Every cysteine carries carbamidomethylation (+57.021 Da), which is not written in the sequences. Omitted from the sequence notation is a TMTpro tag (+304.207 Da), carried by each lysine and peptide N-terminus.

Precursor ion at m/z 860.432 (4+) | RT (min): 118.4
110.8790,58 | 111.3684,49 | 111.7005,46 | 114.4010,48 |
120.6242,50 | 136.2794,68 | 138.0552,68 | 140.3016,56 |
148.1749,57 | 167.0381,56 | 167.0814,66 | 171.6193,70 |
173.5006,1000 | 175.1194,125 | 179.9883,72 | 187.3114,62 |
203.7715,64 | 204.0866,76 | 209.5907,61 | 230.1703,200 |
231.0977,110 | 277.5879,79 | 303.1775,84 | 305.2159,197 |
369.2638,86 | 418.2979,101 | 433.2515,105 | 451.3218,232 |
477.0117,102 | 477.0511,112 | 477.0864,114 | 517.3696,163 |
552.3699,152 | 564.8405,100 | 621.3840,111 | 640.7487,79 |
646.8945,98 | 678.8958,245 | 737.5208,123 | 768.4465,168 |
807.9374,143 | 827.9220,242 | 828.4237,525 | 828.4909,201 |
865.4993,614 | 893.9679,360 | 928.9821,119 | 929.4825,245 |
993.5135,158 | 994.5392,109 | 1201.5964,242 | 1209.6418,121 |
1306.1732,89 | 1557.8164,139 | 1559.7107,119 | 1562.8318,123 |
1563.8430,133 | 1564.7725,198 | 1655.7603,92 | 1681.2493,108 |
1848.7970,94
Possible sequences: {"KPFM(ox)LDEEGDAQTEETQPSETK": "85%"}
Mods: oxidation on M4
Molecular formula: C129[13C]21H239N29[15N]6O53S
Monoisotopic mass: 3437.7330 Da
Protein match: Eukaryotic translation initiation factor 2 subunit 2 (Eif2s2, Q99L45)
Organism: Mus musculus
Order not fixed by the main ion series: P2-M4, G9-D10, T13-Q17, S19-E20
Peaks accounted for:
y1 451.3218
y2 552.3699
y4 768.4465
y5 865.4993
y5++ 433.2515
b1 737.5208
b1++ 369.2638
b4++ 564.8405
b5++ 621.3840
b6++ 678.8958
b8++ 807.9374
b10++ 893.9679
b11++ 929.4825
b12++ 993.5135
y11-NH3 1564.7725
cleaved tag 305.2159

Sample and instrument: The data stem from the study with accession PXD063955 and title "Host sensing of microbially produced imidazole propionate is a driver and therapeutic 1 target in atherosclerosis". In terms of species, the sample is from Mus musculus. Protease used: trypsin. For these measurements the instrument was Orbitrap Fusion and fragmentation was done by HCD.